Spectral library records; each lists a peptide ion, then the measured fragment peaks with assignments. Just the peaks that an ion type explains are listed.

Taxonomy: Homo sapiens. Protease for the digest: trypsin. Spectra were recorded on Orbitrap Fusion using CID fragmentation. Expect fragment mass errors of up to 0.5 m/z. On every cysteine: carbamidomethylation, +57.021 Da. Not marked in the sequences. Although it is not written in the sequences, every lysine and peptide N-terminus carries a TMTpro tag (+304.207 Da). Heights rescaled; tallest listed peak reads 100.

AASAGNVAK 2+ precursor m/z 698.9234
348.20:7.3 a1 / 376.24:38.9 b1 / 377.21:11.1 b1 isotope / 447.30:23.1 b2 / 451.37:51.9 y1 / 452.42:7.4 y1 isotope / 522.43:43.4 y2 / 534.39:24.7 b3 / 587.39:8.6 b4-H2O / 605.46:18.1 b4
621.50:14.5 y3 / 690.00:100.0 prec-H2O^2 / 735.55:9.8 y4 / 776.43:23.5 b6 / 777.48:7.5 b6 isotope / 792.54:38.0 y5 / 793.51:7.7 y5 isotope / 863.62:21.3 y6 / 875.57:34.9 b7 / 876.55:7.8 b7 isotope
946.49:44.3 b8 / 947.64:13.5 b8 isotope / 950.71:30.2 y7 / 951.62:12.9 y7 isotope / 1021.71:41.3 y8 / 1022.64:19.9 y8 isotope
Confidence in the match: 99%

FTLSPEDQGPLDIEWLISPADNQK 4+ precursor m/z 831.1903
451.27:30.5 y1 / 488.82:91.1 y6^2 / 579.31:11.2 y2 / 588.97:39.6 y8^2 / 645.41:14.6 y9^2 / 666.44:31.2 b3 / 667.34:8.2 b3 isotope / 738.59:29.6 y10^2 / 753.52:99.7 b4 / 754.46:40.8 b4 isotope
803.07:28.3 b12^2 or y11^2 / 808.40:8.7 y4 / 859.57:24.0 y12^2 or b13^2 / 915.08:20.3 b14-H2O^2 / 976.61:32.0 y6 / 977.59:8.9 y6 isotope / 979.57:13.0 b6 / 1016.96:30.3 b15^2 / 1022.26:73.9 y15^2 / 1050.47:37.8 y16^2
1063.59:34.1 y7 / 1064.62:14.7 y7 isotope / 1073.71:86.3 b16^2 / 1094.58:15.5 b7 / 1114.88:16.7 y17^2 / 1130.36:100.0 b17^2 / 1164.71:14.6 b18-H2O^2 / 1173.87:60.4 b18^2 / 1222.64:10.9 b8 / 1223.57:8.2 b8 isotope
1279.69:20.4 b9 / 1280.61:18.3 b9 isotope
Confidence in the match: 99%

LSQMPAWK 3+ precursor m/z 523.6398
319.23:14.2 y2^2 / 382.83:7.5 b4^2 / 403.35:100.0 y4^2 / 431.43:13.3 b5^2 / 451.35:74.7 y1 / 452.25:11.8 y1 isotope / 466.93:29.6 b6^2 / 505.43:13.1 b2 / 506.50:5.8 b2 isotope / 517.72:19.7 prec-H2O^3
560.03:83.2 b7^2 / 633.35:9.7 b3 / 637.42:20.1 y2 / 638.41:7.0 y2 isotope / 764.43:42.7 b4 / 765.47:14.3 b4 isotope / 805.54:6.3 y4 / 932.55:14.0 b6
Confidence in the match: 98%